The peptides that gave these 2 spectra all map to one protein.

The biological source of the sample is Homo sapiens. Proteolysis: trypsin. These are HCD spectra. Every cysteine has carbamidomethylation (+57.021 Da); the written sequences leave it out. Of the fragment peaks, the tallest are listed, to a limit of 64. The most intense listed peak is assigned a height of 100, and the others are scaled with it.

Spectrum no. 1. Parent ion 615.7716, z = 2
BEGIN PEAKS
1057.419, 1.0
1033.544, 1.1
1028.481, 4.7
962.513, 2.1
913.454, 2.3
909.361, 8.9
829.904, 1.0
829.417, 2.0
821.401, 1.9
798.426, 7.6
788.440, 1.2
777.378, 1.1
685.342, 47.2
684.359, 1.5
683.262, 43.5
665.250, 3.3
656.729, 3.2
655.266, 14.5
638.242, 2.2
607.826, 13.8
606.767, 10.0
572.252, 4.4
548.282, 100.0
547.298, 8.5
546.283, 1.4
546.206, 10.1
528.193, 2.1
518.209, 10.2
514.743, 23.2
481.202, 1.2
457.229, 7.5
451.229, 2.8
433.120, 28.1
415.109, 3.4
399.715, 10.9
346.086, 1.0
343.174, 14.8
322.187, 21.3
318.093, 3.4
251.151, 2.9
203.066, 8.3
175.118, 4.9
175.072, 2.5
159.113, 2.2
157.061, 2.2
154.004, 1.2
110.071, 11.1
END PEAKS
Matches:
1. SDDDIHPQ[+0.9840]FR	0.99
Fragment annotation:
mz,ion
548.282,y_4
685.342,y_5
683.262,b_6
433.120,b_4
514.743,y_8++
322.187,y_2
343.174,y_5++
655.266,a_6
110.071,imm. H
399.715,y_6++
518.209,a_5
546.206,b_5
606.767,p-H2O++
909.361,b_8
203.066,b_2
798.426,y_6
457.229,y_7++
175.118,y_1
1028.481,y_8
572.252,y_9++
318.093,b_3
415.109,b_4-H2O
665.250,b_6-H2O
251.151,int(IH)
451.229,y_3
175.072,a_2
913.454,y_7
528.193,b_5-H2O
481.202,int(DDIH)
346.086,int(DDD)

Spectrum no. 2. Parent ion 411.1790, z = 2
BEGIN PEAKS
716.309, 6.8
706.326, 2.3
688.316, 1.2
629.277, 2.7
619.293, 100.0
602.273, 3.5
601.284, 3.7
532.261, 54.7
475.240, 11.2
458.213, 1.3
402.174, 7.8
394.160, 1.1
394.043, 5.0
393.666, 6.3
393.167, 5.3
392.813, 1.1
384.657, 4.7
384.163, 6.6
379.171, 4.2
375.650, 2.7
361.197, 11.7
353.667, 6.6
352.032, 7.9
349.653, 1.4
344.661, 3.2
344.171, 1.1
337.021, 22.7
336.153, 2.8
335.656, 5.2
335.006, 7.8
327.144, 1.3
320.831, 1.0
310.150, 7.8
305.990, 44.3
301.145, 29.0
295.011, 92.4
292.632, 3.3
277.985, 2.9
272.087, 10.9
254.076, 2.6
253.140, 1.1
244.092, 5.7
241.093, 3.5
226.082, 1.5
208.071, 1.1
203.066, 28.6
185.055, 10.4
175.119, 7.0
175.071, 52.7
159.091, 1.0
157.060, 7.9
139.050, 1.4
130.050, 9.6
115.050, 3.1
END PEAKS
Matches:
1. DSSGNWR	0.99
Fragment annotation:
mz,ion
619.293,y_5
532.261,y_4
175.071,a_2
301.145,y_5-H2O++
203.066,b_2
361.197,y_2
475.240,y_3
272.087,b_3-H2O
185.055,b_2-H2O
310.150,y_5++
402.174,p-H2O++
175.119,y_1
353.667,y_6++
601.284,y_5-H2O
344.661,y_6-H2O++
706.326,y_6
458.213,y_3-NH3
688.316,y_6-H2O
344.171,y_2-NH3
159.091,imm. W

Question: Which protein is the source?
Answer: Protein N-terminal glutamine amidohydrolase (NTAQ1, Q96HA8).

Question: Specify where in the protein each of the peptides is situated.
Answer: SDDDIHPQFR (118-127), DSSGNWR (151-157).

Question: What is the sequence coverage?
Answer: Coverage: 17 of 205 residues, 8%.